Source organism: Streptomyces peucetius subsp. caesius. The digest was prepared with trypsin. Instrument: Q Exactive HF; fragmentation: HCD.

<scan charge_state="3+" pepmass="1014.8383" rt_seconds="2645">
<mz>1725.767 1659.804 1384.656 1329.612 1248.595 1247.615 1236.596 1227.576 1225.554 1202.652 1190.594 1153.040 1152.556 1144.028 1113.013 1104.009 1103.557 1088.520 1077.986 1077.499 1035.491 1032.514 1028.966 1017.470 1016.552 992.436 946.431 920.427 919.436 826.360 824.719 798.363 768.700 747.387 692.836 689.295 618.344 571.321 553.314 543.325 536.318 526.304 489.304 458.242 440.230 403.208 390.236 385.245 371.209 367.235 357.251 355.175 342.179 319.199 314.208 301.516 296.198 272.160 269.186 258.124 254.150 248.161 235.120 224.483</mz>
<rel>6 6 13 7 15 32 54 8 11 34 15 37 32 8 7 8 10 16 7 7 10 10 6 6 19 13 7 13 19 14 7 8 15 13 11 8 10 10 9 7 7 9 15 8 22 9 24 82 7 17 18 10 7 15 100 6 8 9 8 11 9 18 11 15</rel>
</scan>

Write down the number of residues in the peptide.
Length: 30 residues.

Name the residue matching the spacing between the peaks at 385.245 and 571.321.
Gap 186.076: tryptophan (W), residue mass 186.079.

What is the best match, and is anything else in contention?
SIIAWPAPHAQNTEAAHGSALGDEEVAATK (prob. 90%); alternatively SIIAWPAPHAQNTEAAHGSALGEDEVAATK (prob. 10%)
The evidence is split between these peptides.

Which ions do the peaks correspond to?
internal PH: 235.120
y2: 248.161
internal SAL-H2O: 254.150
internal AW: 258.124
internal SAL: 272.160
b3-H2O: 296.198
b3: 314.208
y3: 319.199
internal AWP: 355.175
a4: 357.251
b4-H2O: 367.235
internal IAW: 371.209
b4: 385.245
y4: 390.236
internal PAPH: 403.208
y5: 489.304
a5: 543.325
b5-H2O: 553.314
b5: 571.321
y6: 618.344
y14(2+): 692.836
y7: 747.387
y9: 919.436
y10: 1032.514
y21(2+): 1035.491
y11: 1103.557
y22(2+): 1104.009
y23-NH3(2+): 1144.028
y23(2+): 1152.556
y12: 1190.594
y25-H2O(2+): 1227.576
y25(2+): 1236.596
y13: 1247.615
y26(2+): 1329.612
y14: 1384.656

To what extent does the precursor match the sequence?
The mass error is +2.9 ppm, as the calculated m/z is 1014.8354.

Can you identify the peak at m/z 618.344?
It is y6 at m/z 618.344: the last 6 residues (EVAATK), charge 1+.

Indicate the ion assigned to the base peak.
You are looking at b3 at m/z 314.208, which corresponds to the first 3 residues (SII), charge 1+.